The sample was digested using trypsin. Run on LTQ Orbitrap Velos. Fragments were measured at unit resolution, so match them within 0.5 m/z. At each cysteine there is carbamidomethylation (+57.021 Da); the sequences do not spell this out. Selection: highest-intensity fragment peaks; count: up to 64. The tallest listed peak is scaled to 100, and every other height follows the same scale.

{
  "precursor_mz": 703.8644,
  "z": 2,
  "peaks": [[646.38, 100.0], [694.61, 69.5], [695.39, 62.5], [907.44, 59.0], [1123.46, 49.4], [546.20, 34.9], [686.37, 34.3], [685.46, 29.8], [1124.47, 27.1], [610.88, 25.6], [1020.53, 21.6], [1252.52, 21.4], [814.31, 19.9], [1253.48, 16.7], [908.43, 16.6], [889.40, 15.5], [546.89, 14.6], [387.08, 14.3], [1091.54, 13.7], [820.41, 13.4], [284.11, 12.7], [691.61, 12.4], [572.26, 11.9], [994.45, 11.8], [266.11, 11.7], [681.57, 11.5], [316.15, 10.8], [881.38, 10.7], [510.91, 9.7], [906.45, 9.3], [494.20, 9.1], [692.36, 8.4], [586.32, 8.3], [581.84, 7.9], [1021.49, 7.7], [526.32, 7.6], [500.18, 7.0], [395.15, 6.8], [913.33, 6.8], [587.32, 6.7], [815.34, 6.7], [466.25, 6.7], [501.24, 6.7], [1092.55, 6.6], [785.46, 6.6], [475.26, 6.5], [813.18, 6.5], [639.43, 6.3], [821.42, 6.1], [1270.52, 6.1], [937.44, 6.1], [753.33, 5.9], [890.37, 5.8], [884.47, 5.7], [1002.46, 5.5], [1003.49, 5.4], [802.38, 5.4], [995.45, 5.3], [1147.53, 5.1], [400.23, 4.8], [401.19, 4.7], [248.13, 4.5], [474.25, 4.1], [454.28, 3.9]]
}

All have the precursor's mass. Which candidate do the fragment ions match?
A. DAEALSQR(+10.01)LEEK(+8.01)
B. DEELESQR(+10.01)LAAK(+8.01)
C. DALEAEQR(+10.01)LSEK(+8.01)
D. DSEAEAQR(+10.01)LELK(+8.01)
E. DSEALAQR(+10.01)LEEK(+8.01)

Pick A, DAEALSQR(+10.01)LEEK(+8.01).

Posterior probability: 0.99
Fragment annotation: 266.11 is y2-H2O, 284.11 is y2, 316.15 is b3, 387.08 is b4, 395.15 is y3-H2O, 454.28 is y7(2+), 500.18 is b5, 510.91 is y8(2+), 526.32 is y4, 546.20 is y9(2+), 610.88 is y10(2+), 646.38 is y11(2+), 692.36 is y5, 694.61 is parent-H2O(2+), 802.38 is y6-H2O, 820.41 is y6, 821.42 is y6 iso1, 881.38 is b8, 889.40 is y7-H2O, 907.44 is y7, 908.43 is y7 iso1, 994.45 is b9, 995.45 is b9 iso1, 1002.46 is y8-H2O, 1020.53 is y8, 1021.49 is y8 iso1, 1091.54 is y9, 1092.55 is y9 iso1, 1123.46 is b10, 1124.47 is b10 iso1, 1252.52 is b11, 1253.48 is b11 iso1